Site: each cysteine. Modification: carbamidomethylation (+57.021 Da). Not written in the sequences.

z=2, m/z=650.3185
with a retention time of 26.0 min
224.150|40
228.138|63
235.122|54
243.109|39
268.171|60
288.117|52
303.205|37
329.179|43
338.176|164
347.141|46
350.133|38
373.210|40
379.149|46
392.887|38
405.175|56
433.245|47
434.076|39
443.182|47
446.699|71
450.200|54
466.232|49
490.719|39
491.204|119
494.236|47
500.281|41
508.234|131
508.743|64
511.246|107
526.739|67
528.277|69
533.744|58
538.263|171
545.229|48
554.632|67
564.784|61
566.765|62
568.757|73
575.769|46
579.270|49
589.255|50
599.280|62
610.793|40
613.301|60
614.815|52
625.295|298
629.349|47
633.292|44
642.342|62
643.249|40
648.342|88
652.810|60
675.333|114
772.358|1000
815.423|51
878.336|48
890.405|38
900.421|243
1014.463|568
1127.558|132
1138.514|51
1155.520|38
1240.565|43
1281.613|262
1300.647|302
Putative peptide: ATLNQFSAEYR (confidence 99%)
Intensity explained: 49%
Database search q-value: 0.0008
Source protein: TonB-dependent receptor (CCNA_00210, A0A0H3C4Q2)
Organism: Caulobacter vibrioides
Observed mass: 1298.622 Da
Specificity: one end was not made by the enzyme
What each peak is:
int NQ 243.109
b3-H2O 268.171
int SAE 288.117
int TLN 329.179
y2 338.176
y3-NH3 450.200
a5 500.281
b5-NH3 511.246
b5 528.277
y4 538.263
y5 625.295
y6 772.358
y7 900.421
y8 1014.463
y9 1127.558

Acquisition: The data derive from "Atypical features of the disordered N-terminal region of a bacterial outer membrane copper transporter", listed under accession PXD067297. Taxonomy: Caulobacter vibrioides NA1000. Periplasmic/OM extraction with Zwittergent, FASP digestion with trypsin or trypsin/Glu-C, nanoElute C18 column, timsTOF Pro PASEF, Mascot search. Cleaved with trypsin. MS instrument: timsTOF Pro.